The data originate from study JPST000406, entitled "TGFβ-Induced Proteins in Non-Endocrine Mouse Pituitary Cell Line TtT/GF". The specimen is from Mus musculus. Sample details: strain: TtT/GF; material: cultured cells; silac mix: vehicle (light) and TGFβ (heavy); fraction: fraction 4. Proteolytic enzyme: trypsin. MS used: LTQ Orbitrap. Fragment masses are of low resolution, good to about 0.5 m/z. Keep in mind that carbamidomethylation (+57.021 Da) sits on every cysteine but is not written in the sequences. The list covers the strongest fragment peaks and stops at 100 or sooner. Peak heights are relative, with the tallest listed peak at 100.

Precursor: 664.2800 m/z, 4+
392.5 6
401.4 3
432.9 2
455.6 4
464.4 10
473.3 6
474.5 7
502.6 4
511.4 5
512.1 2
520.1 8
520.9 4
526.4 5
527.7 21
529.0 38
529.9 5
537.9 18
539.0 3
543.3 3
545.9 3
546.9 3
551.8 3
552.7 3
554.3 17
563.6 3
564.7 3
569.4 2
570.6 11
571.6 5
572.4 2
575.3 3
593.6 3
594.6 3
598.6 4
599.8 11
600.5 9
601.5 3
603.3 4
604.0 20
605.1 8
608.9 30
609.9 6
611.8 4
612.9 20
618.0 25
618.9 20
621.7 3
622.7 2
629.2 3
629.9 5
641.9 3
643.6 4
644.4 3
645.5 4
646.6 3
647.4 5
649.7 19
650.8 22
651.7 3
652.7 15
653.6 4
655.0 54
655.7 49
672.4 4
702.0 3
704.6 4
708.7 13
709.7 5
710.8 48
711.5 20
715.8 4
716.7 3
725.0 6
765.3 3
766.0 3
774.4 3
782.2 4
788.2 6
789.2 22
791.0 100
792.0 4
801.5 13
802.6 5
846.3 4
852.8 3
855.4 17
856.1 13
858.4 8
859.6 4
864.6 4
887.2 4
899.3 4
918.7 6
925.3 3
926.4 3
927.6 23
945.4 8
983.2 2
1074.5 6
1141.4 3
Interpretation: GYHANEEGSECVDVNECETGVHR(+6)
ID confidence: 99%
Other possibilities: none found
Monoisotopic mass: 2653.0865 Da; Cleavages seen: 10 of 22; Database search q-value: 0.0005; Measured neutral mass: 2653.091 Da; Order taken from the database: G1-N5, V12-D13, N15-E18, T19-R23
Labelled peaks:
y13+++	527.7
b10++	537.9
b5	543.3
y9++	554.3
y14+++	570.6
y5	575.3
y15+++	599.8
y10++	604.0
b11-H2O++	608.9
b11++	618.0
b6	672.4
y12++	710.8
y13++	791.0
b7	801.5
b7 M+1	802.6
y14++	855.4
b8	858.4
y16++	927.6
b9	945.4
b10	1074.5